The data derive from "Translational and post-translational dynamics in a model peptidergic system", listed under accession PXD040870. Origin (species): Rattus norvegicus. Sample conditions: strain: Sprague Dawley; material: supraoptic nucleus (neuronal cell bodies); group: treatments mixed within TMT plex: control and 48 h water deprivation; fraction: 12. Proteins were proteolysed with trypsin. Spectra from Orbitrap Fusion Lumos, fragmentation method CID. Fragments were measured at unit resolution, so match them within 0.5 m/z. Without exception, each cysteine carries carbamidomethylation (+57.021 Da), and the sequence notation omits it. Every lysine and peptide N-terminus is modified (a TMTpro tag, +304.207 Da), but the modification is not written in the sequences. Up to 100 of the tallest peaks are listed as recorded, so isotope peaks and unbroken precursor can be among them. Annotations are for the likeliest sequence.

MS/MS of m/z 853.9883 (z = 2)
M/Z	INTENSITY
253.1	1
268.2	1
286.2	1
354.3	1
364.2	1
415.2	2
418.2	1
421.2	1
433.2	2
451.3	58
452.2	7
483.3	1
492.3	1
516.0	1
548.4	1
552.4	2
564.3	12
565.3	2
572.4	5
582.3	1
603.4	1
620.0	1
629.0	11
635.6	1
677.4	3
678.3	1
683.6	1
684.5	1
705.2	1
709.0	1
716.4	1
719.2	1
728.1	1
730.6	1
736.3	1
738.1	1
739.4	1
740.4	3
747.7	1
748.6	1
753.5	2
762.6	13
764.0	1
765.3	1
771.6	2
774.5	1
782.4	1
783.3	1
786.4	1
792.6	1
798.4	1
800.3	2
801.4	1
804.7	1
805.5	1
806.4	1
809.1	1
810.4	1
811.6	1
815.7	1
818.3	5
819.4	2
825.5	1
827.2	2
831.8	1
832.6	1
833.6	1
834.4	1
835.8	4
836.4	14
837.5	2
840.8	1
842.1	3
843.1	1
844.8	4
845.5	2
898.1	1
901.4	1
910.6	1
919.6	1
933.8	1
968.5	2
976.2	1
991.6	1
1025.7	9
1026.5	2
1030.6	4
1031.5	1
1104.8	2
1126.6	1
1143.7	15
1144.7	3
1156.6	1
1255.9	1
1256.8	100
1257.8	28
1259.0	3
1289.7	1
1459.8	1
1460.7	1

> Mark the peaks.
y4 at 451.3, y5 at 564.3, y6 at 677.4, b7 at 1030.6, b8 at 1143.7, b9 at 1256.8, y4-18 at 433.2, y4+i at 452.2, y5+i at 565.3, y6+i at 678.3, b7+i at 1031.5, b8+i at 1144.7, b9+i at 1257.8

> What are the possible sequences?
IGQLQGEIIPTSF (almost certain)

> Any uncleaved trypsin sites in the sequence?
The peptide contains none.

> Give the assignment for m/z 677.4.
The signal at m/z 677.4 corresponds to y6, namely the last 6 residues (IIPTSF), charge 1+.

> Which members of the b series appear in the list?
b7, b8 and b9.

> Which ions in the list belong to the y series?
y4, y5 and y6.